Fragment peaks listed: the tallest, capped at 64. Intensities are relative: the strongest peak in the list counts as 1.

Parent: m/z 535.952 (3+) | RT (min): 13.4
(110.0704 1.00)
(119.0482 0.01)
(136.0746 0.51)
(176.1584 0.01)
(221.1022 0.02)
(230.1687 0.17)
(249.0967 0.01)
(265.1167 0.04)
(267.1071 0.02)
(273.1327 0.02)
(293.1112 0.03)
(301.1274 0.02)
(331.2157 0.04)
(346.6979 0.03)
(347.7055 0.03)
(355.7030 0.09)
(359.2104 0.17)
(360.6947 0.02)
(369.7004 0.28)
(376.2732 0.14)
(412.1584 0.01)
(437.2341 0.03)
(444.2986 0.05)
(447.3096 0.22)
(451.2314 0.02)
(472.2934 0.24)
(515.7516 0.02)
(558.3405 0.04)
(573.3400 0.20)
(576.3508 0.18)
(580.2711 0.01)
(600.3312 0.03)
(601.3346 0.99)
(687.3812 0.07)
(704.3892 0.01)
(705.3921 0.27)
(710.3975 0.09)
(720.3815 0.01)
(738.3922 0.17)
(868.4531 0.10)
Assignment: [+229.1629]-ELEHYEEAK[+229.1629]
Match confidence: 0.99
Close rivals: -
PTMs: a TMT 6/10/11-plex tag on the N-terminus and a TMT 6/10/11-plex tag on K9; Theoretical neutral mass: 1604.8452 Da; Intensity explained: 95%; Bond coverage: 8 of 8; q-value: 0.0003
Annotation:
immonium H 110.07
immonium Y 136.07
cleaved tag 230.17
internal EH-H2O 249.10
internal YE-CO 265.12
internal EH 267.11
internal HY-CO 273.13
internal YE 293.11
internal HY 301.13
a_1 331.22
b_1 359.21
b_4-H2O^2 360.69
b_4^2 369.70
y_1 376.27
a_2 444.30
y_2 447.31
b_5^2 451.23
b_2 472.29
b_6^2 515.75
y_3-H2O 558.34
a_3 573.34
y_3 576.35
b_7^2 580.27
b_3 601.33
y_4-H2O 687.38
y_4 705.39
a_4 710.40
b_4-H2O 720.38
b_4 738.39
y_5 868.45

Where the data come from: Digestion of the proteins employed trypsin. Fragmentation: HCD.